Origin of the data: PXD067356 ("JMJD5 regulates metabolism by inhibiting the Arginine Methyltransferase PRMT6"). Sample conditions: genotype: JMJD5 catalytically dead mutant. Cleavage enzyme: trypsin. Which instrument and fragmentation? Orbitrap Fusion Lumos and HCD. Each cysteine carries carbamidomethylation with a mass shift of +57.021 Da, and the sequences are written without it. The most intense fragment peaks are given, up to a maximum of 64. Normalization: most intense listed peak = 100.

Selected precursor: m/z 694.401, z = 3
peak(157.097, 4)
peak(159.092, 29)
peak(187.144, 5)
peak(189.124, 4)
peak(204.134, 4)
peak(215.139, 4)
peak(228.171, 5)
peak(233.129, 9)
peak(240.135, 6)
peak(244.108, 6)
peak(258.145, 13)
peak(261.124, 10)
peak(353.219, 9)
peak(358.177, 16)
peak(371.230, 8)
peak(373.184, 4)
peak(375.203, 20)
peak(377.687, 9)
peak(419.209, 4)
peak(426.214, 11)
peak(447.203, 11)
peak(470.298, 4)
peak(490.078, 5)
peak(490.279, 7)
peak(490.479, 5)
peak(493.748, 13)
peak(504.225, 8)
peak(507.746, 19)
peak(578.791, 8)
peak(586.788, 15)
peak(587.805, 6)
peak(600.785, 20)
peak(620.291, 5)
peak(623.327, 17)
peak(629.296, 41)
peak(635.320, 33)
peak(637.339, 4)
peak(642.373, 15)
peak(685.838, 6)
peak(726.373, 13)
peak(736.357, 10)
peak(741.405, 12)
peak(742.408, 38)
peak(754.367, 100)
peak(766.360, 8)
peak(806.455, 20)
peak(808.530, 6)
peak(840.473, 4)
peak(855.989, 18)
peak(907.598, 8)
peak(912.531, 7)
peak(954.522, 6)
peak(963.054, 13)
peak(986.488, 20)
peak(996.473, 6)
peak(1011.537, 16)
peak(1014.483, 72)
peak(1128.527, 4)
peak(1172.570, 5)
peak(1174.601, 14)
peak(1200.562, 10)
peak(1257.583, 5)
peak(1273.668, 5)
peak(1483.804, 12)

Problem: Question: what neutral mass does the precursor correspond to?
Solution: (m/z − 1.00728) × 3 = 2080.181 Da.

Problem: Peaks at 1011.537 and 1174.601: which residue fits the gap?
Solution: It works out to 163.064, which fits tyrosine (Y) (residue mass 163.063).

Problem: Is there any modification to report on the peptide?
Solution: None to report.

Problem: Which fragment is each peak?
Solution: 204.13 y2, 741.41 y6, 840.47 y7, 954.52 y8, 1011.54 y9, 1174.60 y10, 587.81 y10(2+), 1273.67 y11, 637.34 y11(2+), 1483.80 y13, 742.41 y13(2+), 806.46 y14(2+), 855.99 y15(2+), 912.53 y16(2+), 963.05 y17(2+), 642.37 y17(3+), 157.10 b2, 258.15 b3, 371.23 b4, 470.30 b5, 808.53 b8, 907.60 b9, 240.14 b3-H2O, 353.22 b4-H2O, 490.28 VARY internal

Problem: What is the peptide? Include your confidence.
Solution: GVTIVKPIVYGNVARYFGK
Certainty: 99%